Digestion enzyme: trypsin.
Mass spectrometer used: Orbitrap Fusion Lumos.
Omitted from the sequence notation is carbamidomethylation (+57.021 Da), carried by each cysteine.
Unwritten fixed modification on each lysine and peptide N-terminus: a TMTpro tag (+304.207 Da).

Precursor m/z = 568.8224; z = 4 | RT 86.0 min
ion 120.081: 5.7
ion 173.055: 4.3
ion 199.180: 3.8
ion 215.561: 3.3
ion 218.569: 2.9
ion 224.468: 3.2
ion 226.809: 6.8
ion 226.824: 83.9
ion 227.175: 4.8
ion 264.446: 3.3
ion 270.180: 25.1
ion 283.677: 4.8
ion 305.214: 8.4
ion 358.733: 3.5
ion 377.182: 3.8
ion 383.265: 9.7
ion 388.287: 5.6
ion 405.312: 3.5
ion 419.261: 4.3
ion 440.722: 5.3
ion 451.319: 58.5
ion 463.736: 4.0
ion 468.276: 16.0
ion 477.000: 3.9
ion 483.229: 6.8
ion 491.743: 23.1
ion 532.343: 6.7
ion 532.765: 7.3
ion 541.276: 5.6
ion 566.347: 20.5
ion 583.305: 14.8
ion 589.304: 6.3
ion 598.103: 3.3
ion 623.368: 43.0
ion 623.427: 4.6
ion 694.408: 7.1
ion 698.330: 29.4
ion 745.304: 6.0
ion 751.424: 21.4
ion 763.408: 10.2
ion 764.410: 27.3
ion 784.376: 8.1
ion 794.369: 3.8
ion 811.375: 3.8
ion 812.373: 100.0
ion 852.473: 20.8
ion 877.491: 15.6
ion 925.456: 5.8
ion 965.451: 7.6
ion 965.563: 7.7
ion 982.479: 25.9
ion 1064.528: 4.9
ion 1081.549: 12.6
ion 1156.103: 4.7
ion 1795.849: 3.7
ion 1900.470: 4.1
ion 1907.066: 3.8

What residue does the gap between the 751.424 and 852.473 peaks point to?
Difference 101.049, in line with threonine (T) (residue mass 101.048).

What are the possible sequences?
YDDNIGVIILTGAGDK - very high, 99%

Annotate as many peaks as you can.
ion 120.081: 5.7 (n/a)
ion 173.055: 4.3 (GD internal)
ion 199.180: 3.8 (II-CO internal)
ion 215.561: 3.3 (n/a)
ion 218.569: 2.9 (n/a)
ion 224.468: 3.2 (n/a)
ion 226.809: 6.8 (n/a)
ion 226.824: 83.9 (n/a)
ion 227.175: 4.8 (II internal)
ion 264.446: 3.3 (n/a)
ion 270.180: 25.1 (IGV internal)
ion 283.677: 4.8 (y2(2+))
ion 305.214: 8.4 (intact tag)
ion 358.733: 3.5 (n/a)
ion 377.182: 3.8 (n/a)
ion 383.265: 9.7 (IGVI internal)
ion 388.287: 5.6 (n/a)
ion 405.312: 3.5 (n/a)
ion 419.261: 4.3 (n/a)
ion 440.722: 5.3 (n/a)
ion 451.319: 58.5 (y1)
ion 463.736: 4.0 (n/a)
ion 468.276: 16.0 (b1)
ion 477.000: 3.9 (n/a)
ion 483.229: 6.8 (n/a)
ion 491.743: 23.1 (n/a)
ion 532.343: 6.7 (n/a)
ion 532.765: 7.3 (n/a)
ion 541.276: 5.6 (n/a)
ion 566.347: 20.5 (y2)
ion 583.305: 14.8 (b2)
ion 589.304: 6.3 (n/a)
ion 598.103: 3.3 (n/a)
ion 623.368: 43.0 (y3)
ion 623.427: 4.6 (n/a)
ion 694.408: 7.1 (y4)
ion 698.330: 29.4 (b3)
ion 745.304: 6.0 (n/a)
ion 751.424: 21.4 (y5)
ion 763.408: 10.2 (n/a)
ion 764.410: 27.3 (n/a)
ion 784.376: 8.1 (a4)
ion 794.369: 3.8 (b4-H2O)
ion 811.375: 3.8 (n/a)
ion 812.373: 100.0 (b4)
ion 852.473: 20.8 (y6)
ion 877.491: 15.6 (n/a)
ion 925.456: 5.8 (b5)
ion 965.451: 7.6 (b6-NH3)
ion 965.563: 7.7 (y7)
ion 982.479: 25.9 (b6)
ion 1064.528: 4.9 (b7-NH3)
ion 1081.549: 12.6 (b7)
ion 1156.103: 4.7 (n/a)
ion 1795.849: 3.7 (n/a)
ion 1900.470: 4.1 (n/a)
ion 1907.066: 3.8 (n/a)

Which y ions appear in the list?
y1, y2, y3, y4, y5, y6 and y7.